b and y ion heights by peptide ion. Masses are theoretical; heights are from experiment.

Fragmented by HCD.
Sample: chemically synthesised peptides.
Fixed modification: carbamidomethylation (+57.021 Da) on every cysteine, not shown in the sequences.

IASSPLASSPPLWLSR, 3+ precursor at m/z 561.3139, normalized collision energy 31
• 175.119 — 279 = y1
• 185.128 — 678 = b2
• 262.151 — 125 = y2
• 272.160 — 44 = b3
• 281.161 — 34 = y4++
• 359.193 — 40 = b4
• 375.235 — 250 = y3
• 386.229 — 96 = y6++
• 434.756 — 421 = y7++
• 456.245 — 244 = b5
• 569.329 — 54 = b6
• 674.398 — 288 = y5
• 771.451 — 1000 = y6
• 814.430 — 37 = b9
• 868.504 — 333 = y7
• 955.536 — 72 = y8
• 1008.536 — 202 = b11
• 1042.568 — 215 = y9
• 1113.605 — 171 = y10

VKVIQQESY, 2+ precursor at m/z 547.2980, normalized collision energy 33
• 182.081 — 1000 = y1
• 228.171 — 304 = b2
• 269.113 — 651 = y2
• 284.694 — 31 = b5++
• 327.239 — 209 = b3
• 348.724 — 46 = b6++
• 398.156 — 21 = y3
• 413.245 — 21 = b7++
• 440.323 — 185 = b4
• 456.761 — 20 = b8++
• 526.214 — 48 = y4
• 568.382 — 132 = b5
• 654.273 — 36 = y5
• 696.440 — 152 = b6
• 825.483 — 239 = b7
• 912.515 — 146 = b8

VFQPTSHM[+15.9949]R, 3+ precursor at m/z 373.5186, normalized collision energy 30
• 175.119 — 474 = y1
• 230.110 — 106 = y3++
• 247.144 — 195 = b2
• 273.626 — 71 = y4++
• 322.154 — 177 = y2
• 324.150 — 187 = y5++
• 372.677 — 820 = y6++
• 459.213 — 209 = y3
• 546.245 — 347 = y4
• 647.293 — 390 = y5
• 744.346 — 1000 = y6

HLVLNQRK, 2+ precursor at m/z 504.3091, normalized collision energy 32
• 147.113 — 221 = y1
• 251.150 — 708 = b2
• 303.214 — 45 = y2
• 350.219 — 153 = b3
• 431.256 — 79 = b7++
• 435.780 — 74 = y7++
• 545.315 — 85 = y4
• 658.399 — 316 = y5
• 757.468 — 1000 = y6
• 870.552 — 422 = y7

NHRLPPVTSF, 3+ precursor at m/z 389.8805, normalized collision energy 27
• 166.086 — 1000 = y1
• 252.109 — 24 = b2
• 253.118 — 104 = y2
• 261.151 — 45 = b4++
• 309.677 — 264 = b5++
• 358.204 — 275 = b6++
• 407.738 — 134 = b7++
• 458.262 — 85 = b8++
• 458.766 — 34 = y8++
• 501.778 — 16 = b9++
• 521.294 — 91 = b4
• 527.296 — 46 = y9++
• 618.347 — 17 = b5
• 814.468 — 67 = b7

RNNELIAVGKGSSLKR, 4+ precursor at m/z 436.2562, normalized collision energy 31
• 175.119 — 754 = y1
• 193.101 — 6 = b3++
• 208.653 — 21 = y3++
• 257.622 — 125 = b4++
• 271.151 — 49 = b2
• 278.171 — 4 = y8+++
• 303.214 — 107 = y2
• 311.194 — 50 = y9+++
• 314.164 — 29 = b5++
• 324.195 — 28 = y6++
• 334.873 — 62 = y10+++
• 370.706 — 10 = b6++
• 372.568 — 32 = y11+++
• 385.194 — 256 = b3
• 388.243 — 117 = y7++
• 413.898 — 9 = b12+++
• 416.298 — 58 = y3
• 416.754 — 652 = y8++
• 466.288 — 488 = y9++
• 501.806 — 1000 = y10++
• 503.330 — 40 = y4
• 514.237 — 899 = b4
• 529.306 — 10 = y15+++
• 558.348 — 365 = y11++
• 590.362 — 48 = y5
• 614.890 — 30 = y12++
• 627.321 — 530 = b5
• 647.383 — 346 = y6
• 740.405 — 68 = b6
• 775.478 — 29 = y7
• 832.500 — 170 = y8
• 931.568 — 25 = y9
• 1002.605 — 16 = y10

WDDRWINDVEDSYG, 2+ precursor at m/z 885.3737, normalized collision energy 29
• 239.103 — 564 = y2
• 326.135 — 157 = y3
• 551.241 — 358 = b8++
• 573.242 — 203 = b4
• 665.297 — 107 = b10++
• 722.810 — 181 = b11++
• 872.405 — 373 = b6
• 986.448 — 233 = b7
• 1101.475 — 1000 = b8
• 1200.543 — 490 = b9
• 1329.586 — 373 = b10
• 1444.613 — 357 = b11
• 1531.645 — 352 = b12